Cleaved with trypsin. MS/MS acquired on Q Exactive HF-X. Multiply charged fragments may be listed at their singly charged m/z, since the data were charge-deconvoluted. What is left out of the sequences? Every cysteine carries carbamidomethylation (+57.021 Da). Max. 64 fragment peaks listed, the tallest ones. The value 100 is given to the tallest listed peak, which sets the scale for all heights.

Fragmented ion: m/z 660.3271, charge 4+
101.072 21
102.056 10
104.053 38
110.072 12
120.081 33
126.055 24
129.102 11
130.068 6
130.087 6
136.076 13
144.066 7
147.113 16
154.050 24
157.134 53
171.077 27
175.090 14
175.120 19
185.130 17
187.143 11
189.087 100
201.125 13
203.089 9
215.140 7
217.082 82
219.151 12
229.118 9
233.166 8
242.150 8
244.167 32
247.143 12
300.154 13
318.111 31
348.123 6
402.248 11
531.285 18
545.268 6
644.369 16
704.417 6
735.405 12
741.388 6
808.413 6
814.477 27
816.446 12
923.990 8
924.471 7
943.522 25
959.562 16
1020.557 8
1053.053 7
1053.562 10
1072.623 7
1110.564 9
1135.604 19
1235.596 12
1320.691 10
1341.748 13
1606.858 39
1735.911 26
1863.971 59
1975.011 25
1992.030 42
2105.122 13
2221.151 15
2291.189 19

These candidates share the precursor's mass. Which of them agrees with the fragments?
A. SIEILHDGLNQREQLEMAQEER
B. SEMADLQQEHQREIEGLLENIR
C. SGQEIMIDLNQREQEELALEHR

Candidate B.

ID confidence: 0.99
Identified fragments: 175.120 [y1 +R], 402.248 [y3 +NI], 531.285 [y4 +E], 644.369 [y5 +L], 814.477 [y7 +GL], 943.522 [y8 +E], 1341.748 [y11 +REI], 735.405 [y12++ +Q], 1606.858 [y13 +H], 1735.911 [y14 +E], 1863.971 [y15 +Q], 1992.030 [y16 +Q], 2105.122 [y17 +L], 1053.053 [y17++], 1110.564 [y18++ +D], 2291.189 [y19 +A], 217.082 [b2 +SE], 348.123 [b3 +M], 923.990 [y15-NH3++], 1975.011 [y16-NH3], 189.087 [a2], 201.125 [internal DL-CO], 229.118 [internal DL], 242.150 [internal LQ], 300.154 [internal ADL], 318.111 [internal MAD], 101.072 [imm(Q)], 102.056 [imm(E)], 104.053 [imm(M)], 110.072 [imm(H)], 1053.562 [y17++ M+1]